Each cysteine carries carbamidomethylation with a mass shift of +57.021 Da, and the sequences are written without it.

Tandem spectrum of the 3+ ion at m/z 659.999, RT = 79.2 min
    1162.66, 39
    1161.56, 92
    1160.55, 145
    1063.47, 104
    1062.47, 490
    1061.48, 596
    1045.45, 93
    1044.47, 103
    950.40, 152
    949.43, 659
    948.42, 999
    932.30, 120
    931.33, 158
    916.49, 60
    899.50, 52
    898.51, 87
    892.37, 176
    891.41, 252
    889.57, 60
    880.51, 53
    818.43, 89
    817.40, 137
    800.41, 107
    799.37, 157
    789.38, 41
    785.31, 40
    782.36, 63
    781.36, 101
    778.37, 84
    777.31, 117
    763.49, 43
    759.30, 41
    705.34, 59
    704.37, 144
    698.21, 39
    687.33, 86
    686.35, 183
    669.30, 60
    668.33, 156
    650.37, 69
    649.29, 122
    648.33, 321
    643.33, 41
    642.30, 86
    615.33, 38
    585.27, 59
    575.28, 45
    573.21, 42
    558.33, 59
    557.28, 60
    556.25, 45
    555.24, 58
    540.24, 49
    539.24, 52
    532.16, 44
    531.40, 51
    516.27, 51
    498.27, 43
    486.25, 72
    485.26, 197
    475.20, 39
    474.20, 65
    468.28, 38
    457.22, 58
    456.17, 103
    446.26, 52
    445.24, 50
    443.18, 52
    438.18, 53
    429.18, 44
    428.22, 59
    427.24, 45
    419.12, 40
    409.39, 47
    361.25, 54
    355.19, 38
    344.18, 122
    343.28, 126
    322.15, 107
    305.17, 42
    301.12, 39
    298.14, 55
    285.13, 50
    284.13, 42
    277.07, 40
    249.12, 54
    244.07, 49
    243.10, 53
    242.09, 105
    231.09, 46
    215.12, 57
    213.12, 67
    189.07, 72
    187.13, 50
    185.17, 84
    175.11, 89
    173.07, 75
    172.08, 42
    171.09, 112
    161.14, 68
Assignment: TSATITELVIGN[Deamidated]EYYFR - high
Modifications: deamidation on N12
Calculated mass: 1976.9731 Da
Matched intensity: 41%
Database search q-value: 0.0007
Species: Homo sapiens
Measured neutral mass: 1976.975 Da
What each peak is:
ion	m/z
a2	161.14
b2-H2O	171.09
y1	175.11
b2	189.07
b3-H2O	242.09
y2-NH3	305.17
y2	322.15
b4	361.25
b5-H2O	456.17
b5	474.20
y3	485.26
y3 M+1	486.25
b6-H2O	557.28
b6	575.28
y4	648.33
y4 M+1	649.29
b7-H2O	686.35
b7-H2O M+1	687.33
b7	704.37
b7 M+1	705.34
y5-H2O	759.30
y5	777.31
b8-H2O	799.37
b8	817.40
b8 M+1	818.43
y6	892.37
b9-H2O	898.51
b9-H2O M+1	899.50
b9	916.49
y7-H2O	931.33
y7-H2O M+1	932.30
y7	949.43
y7 M+1	950.40
y8-H2O	1044.47

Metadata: Source organism: Homo sapiens. Sample conditions: material: skeletal muscle biopsy; clinical group: healthy (no neuromuscular disorder); extract: whole tissue protein lysate, tryptic digest. Proteins were proteolysed with trypsin. Instrument: Orbitrap Fusion Lumos; fragmentation: HCD. Fragment masses are of low resolution, good to about 0.5 m/z.